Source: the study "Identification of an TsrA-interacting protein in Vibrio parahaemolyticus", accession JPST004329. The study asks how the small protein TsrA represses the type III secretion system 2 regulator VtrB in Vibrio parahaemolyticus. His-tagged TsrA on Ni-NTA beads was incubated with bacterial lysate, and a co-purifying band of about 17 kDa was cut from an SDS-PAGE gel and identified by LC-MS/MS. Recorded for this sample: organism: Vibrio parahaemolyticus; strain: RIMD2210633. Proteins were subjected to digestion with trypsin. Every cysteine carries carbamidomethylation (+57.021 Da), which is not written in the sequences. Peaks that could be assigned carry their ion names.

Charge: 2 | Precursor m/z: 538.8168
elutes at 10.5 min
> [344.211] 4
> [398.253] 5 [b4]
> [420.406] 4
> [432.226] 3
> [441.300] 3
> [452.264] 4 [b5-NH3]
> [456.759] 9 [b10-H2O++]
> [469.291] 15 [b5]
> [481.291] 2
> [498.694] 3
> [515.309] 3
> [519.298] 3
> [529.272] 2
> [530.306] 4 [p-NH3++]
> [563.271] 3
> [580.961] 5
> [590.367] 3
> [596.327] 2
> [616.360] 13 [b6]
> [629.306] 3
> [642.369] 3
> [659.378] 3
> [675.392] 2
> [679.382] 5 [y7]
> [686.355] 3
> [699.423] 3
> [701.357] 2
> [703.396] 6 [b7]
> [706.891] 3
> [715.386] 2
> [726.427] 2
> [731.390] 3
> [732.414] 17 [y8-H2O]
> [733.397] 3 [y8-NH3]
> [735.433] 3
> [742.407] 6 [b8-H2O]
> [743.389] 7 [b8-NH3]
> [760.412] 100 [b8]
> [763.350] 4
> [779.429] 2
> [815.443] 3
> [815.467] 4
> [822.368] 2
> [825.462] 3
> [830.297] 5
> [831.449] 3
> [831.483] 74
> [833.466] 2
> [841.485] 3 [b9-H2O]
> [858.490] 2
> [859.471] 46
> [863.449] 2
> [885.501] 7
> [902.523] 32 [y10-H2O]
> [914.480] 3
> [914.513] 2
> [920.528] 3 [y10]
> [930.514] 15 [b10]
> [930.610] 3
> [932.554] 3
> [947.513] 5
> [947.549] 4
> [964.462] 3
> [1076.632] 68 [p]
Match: RGIAAFSGVAK
Confidence: secure
Modified residues: none; Chemical formula: C48H81N15O13; Precursor mass error: +4.8 ppm; Cleavages seen: 7 of 10; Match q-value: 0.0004; Neutral mass: 1075.619 Da; Stretches of unproven order: G2-A4, V9-A10